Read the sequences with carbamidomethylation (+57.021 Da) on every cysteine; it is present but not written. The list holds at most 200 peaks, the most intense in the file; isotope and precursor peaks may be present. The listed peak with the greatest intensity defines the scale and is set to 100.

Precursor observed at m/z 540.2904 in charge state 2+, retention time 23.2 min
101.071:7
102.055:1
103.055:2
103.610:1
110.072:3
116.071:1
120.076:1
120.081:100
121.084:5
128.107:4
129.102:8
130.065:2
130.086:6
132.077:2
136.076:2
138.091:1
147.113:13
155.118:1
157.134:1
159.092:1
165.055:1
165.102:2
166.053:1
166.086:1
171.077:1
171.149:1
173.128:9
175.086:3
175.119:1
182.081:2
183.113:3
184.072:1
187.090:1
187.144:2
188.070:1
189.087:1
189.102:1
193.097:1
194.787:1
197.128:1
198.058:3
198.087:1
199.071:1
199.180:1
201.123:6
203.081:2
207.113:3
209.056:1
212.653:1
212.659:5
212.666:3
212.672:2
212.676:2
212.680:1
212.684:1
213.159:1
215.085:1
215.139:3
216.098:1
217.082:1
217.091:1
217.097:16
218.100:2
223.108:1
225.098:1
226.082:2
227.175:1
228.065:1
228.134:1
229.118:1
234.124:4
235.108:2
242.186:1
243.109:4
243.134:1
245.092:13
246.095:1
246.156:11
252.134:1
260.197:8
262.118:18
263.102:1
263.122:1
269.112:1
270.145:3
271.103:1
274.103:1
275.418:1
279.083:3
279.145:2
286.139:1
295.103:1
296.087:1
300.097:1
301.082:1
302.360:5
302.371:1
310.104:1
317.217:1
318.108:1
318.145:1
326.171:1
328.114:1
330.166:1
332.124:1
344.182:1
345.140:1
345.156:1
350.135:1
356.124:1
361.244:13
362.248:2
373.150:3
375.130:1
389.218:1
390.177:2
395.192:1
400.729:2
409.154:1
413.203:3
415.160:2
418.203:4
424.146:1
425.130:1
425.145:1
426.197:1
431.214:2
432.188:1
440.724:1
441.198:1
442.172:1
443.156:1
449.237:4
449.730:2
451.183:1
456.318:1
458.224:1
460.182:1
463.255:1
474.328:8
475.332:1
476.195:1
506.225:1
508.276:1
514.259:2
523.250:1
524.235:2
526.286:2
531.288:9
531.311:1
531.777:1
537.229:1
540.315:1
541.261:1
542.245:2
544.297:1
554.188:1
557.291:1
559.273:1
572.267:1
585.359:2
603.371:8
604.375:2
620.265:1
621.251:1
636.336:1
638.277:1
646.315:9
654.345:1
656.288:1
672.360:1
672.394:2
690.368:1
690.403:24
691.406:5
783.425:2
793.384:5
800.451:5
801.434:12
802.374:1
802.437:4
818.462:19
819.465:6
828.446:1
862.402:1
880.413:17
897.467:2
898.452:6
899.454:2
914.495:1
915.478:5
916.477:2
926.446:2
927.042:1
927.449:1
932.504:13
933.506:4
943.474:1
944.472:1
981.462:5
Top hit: FNQSELTLK
Reliability: 0.99
Alternative assignments: -
Mods: none | Calculated monoisotopic mass: 1078.5659 Da | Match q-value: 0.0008 | Measured neutral mass: 1078.566 Da | Residues the ladder does not order: none
Interpreted peaks: 101.071 [Imm-Q]; 102.055 [Imm-E]; 120.081 [Imm-F]; 121.084 [Imm-F isotope]; 129.102 [y1-H2O]; 130.086 [y1-NH3]; 147.113 [y1]; 187.144 [int LT-CO]; 189.087 [int SE-CO]; 197.128 [int LT-H2O]; 198.087 [int QS-H2O]; 199.071 [int SE-H2O]; 215.139 [int LT]; 216.098 [int QS]; 217.082 [int SE]; 234.124 [a2]; 242.186 [y2-H2O]; 243.109 [int NQ]; 243.134 [int EL]; 245.092 [b2-NH3]; 246.095 [b2-NH3 isotope]; 260.197 [y2]; 262.118 [b2]; 263.122 [b2 isotope]; 326.171 [int ELT-H2O]; 330.166 [int SEL]; 344.182 [int ELT]; 345.140 [int QSE]; 361.244 [y3]; 362.248 [y3 isotope]; 373.150 [b3-NH3]; 390.177 [b3]; 400.729 [y7-H2O++]; 431.214 [int SELT]; 456.318 [y4-H2O]; 458.224 [int QSEL]; 460.182 [b4-NH3]; 474.328 [y4]; 475.332 [y4 isotope]; 531.288 [parent-H2O++]; 531.777 [parent-NH3++]; 585.359 [y5-H2O]; 603.371 [y5]; 604.375 [y5 isotope]; 672.394 [y6-H2O]; 690.403 [y6]; 691.406 [y6 isotope]; 800.451 [y7-H2O]; 801.434 [y7-NH3]; 802.374 [b7-H2O]; 802.437 [y7-NH3 isotope]; 818.462 [y7]; 819.465 [y7 isotope]; 914.495 [y8-H2O]; 915.478 [y8-NH3]; 916.477 [y8-NH3 isotope]; 932.504 [y8]; 933.506 [y8 isotope]

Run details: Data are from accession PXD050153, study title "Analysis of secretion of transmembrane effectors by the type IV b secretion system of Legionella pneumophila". The specimen is from Legionella pneumophila. The enzyme used for digestion was trypsin. MS instrument: Q Exactive | fragmentation: HCD.